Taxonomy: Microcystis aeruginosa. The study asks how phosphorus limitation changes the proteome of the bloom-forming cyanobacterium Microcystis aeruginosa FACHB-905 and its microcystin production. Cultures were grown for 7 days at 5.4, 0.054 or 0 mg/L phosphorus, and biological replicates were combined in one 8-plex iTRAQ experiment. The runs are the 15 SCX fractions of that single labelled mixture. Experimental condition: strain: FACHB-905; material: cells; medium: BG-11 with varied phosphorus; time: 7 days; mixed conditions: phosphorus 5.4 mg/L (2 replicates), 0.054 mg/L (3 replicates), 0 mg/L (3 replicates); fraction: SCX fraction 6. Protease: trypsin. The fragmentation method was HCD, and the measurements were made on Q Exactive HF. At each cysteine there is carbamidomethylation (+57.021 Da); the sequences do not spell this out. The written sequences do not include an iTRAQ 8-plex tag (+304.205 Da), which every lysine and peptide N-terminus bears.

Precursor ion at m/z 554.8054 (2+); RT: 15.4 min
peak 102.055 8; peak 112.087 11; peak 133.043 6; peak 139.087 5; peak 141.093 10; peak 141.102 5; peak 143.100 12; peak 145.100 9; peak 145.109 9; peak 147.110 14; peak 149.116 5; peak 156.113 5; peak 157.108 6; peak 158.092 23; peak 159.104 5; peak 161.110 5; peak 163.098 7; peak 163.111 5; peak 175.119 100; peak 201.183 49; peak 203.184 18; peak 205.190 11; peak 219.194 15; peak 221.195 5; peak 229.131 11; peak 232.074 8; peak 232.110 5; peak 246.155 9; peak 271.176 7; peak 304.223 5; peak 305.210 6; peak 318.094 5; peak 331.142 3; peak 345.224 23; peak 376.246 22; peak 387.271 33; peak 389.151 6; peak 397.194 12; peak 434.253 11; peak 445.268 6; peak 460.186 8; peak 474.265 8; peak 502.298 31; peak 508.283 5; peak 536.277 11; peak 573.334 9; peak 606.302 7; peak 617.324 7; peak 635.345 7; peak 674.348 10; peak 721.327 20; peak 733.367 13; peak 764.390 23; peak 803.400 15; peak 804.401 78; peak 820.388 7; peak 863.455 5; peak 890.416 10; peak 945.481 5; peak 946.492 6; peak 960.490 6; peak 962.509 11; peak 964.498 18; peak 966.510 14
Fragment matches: 102.06 is imm E; 112.09 is imm R-NH3; 133.04 is imm C(cam); 157.11 is y1-H2O; 158.09 is y1-NH3; 175.12 is y1; 229.13 is y2-NH3; 246.16 is y2; 305.21 is cleaved tag; 345.22 is y3; 376.25 is b1; 389.15 is internal-CVE; 474.27 is y4; 508.28 is a2; 536.28 is b2; 573.33 is y5; 635.35 is b3; 733.37 is y6; 764.39 is b4; 863.46 is b5
Leading candidate: ACVEVAR (0.99)
Modified residues: only the fixed ones
Molecular formula: C39[13C]7H81N14[15N]O14S
Calculated mass: 1107.6013 Da
Precursor error: -4.6 ppm
Intensity explained: 37%
Backbone bonds with an ion: 6 of 6
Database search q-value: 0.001
Taxon: Microcystis aeruginosa
Neutral mass: 1107.596 Da
Residues whose order the peaks leave open: none